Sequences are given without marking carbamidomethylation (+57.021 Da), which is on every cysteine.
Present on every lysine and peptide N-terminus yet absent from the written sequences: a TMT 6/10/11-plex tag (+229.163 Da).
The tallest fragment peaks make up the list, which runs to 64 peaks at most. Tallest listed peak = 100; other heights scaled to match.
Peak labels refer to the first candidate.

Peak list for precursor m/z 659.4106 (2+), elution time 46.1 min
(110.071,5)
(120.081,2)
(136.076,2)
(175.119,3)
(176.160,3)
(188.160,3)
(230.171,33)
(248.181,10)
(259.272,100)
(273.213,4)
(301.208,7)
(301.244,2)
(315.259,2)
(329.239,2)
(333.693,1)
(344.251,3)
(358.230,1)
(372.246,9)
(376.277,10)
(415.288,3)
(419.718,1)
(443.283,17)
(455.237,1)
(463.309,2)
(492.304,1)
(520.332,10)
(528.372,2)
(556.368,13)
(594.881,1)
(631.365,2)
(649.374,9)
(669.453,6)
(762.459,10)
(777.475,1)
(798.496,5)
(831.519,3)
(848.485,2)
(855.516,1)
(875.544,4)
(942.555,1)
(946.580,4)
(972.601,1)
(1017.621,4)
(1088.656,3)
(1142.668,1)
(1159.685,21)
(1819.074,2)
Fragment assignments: intact tag at 230.171 | a1 at 273.213 | b1 at 301.208 | a2 at 344.251 | b2 at 372.246 | y1 at 376.277 | a3 at 415.288 | b3 at 443.283 | y2 at 463.309 | y3 at 520.332 | a4 at 528.372 | b4 at 556.368 | y4-H2O at 631.365 | y4 at 649.374 | b5 at 669.453 | y5 at 762.459 | b6 at 798.496 | b7 at 855.516 | y6 at 875.544 | b8 at 942.555 | y7 at 946.580 | y8 at 1017.621
First choice: AAAIIEGSK
Est. probability: 0.99
Lower-ranked matches: none
Modified residues: only the fixed ones
Elemental formula: C53[13C]8H106N12[15N]2O17
Cleavages seen: 8 of 8

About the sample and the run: The material is from Bacillus subtilis PY79. Recorded for this sample: strain: PY79; material: mature spores; extract: high pH reversed-phase peptide fraction; fraction: 5. The proteins were cleaved with trypsin. The measurements were made on Orbitrap Fusion.